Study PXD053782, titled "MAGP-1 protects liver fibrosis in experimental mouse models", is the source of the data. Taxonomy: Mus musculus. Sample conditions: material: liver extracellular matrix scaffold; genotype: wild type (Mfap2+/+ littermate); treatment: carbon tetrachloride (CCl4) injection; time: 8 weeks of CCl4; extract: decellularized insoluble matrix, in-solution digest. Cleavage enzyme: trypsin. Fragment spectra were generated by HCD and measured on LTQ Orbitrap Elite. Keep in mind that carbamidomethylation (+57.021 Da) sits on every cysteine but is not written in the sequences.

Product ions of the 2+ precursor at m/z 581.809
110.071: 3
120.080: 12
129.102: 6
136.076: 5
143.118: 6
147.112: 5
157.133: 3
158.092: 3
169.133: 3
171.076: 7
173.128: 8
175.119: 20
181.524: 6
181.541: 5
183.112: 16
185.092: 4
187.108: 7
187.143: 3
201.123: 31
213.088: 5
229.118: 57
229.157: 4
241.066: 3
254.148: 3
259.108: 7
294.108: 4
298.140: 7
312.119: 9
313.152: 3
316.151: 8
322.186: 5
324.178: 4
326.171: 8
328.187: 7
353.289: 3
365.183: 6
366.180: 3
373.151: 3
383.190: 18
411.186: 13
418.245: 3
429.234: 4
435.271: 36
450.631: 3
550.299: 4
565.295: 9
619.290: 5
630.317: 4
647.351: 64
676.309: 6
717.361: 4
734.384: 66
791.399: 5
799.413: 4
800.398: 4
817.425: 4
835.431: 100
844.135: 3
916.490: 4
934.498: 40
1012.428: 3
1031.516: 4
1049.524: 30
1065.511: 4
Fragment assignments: 175.119 -> y1 +R, 322.186 -> y2 +F, 435.271 -> y3 +L, 550.299 -> y4 +D, 647.351 -> y5 +P, 324.178 -> y5 2+, 734.384 -> y6 +S, 835.431 -> y7 +T, 934.498 -> y8 +V, 1049.524 -> y9 +N[+0.9840], 229.118 -> b2 +LN[+0.9840], 328.187 -> b3 +V, 429.234 -> b4 +T, 158.092 -> y1-NH3, 418.245 -> y3-NH3, 717.361 -> y6-NH3, 817.425 -> y7-H2O, 916.490 -> y8-H2O, 1031.516 -> y9-H2O, 201.123 -> a2, 185.092 -> internal SP, 213.088 -> internal PD, 298.140 -> internal N[+0.9840]VT-H2O, 316.151 -> internal N[+0.9840]VT, 326.171 -> internal PDL, 120.080 -> Imm-F
Match: LN[+0.9840]VTSPDLFR
ID confidence: 99%
Next best: n/a
Chemical formula: C52H83N13O17 | Intensity explained: 71% | Cleavages seen: 9 of 9 | Protein match: Laminin subunit alpha-5 (Lama5, Q61001) | Residues: 925-934 | Species: Mus musculus | Measured neutral mass: 1161.603 Da | Residues whose order the peaks leave open: none